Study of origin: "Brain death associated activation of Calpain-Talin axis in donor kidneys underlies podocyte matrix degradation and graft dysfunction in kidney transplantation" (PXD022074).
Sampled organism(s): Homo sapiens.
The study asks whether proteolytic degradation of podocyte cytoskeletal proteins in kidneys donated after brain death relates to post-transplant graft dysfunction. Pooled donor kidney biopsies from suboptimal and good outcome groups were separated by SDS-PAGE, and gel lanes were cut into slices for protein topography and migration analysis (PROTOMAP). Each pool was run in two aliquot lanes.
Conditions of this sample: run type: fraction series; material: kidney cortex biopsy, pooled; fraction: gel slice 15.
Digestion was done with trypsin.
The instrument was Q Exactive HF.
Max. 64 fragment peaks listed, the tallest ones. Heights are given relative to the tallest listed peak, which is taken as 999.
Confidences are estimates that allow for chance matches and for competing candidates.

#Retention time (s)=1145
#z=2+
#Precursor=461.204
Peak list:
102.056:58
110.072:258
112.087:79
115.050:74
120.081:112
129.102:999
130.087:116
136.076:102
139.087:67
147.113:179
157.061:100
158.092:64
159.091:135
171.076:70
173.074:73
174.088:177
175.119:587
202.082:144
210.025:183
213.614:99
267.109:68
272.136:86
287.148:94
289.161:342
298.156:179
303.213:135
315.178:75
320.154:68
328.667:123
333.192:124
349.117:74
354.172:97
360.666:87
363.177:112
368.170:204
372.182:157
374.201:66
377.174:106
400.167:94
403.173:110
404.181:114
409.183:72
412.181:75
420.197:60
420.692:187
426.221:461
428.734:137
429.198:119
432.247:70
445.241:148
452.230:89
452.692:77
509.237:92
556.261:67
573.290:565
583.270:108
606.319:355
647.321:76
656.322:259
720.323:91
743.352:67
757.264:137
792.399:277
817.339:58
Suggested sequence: NSM(ox)FHNR (99%)
Modifications: oxidation on M3
Chemical formula: C37H56N14O12S
Bond coverage: 6 of 6
Protein's organism: Homo sapiens
Annotated peaks: 110.07 is imm H, 112.09 is imm R-NH3, 120.08 is imm F, 158.09 is y1-NH3, 174.09 is a2, 175.12 is y1, 202.08 is b2, 272.14 is y2-NH3, 287.15 is y4²⁺, 289.16 is y2, 328.67 is y5-CH4SO²⁺, 349.12 is b3, 360.67 is y5²⁺, 372.18 is y6-CH4SO²⁺, 404.18 is y6²⁺, 426.22 is y3, 452.69 is p-NH3²⁺, 556.26 is y4-NH3, 573.29 is y4, 656.32 is y5-CH4SO, 720.32 is y5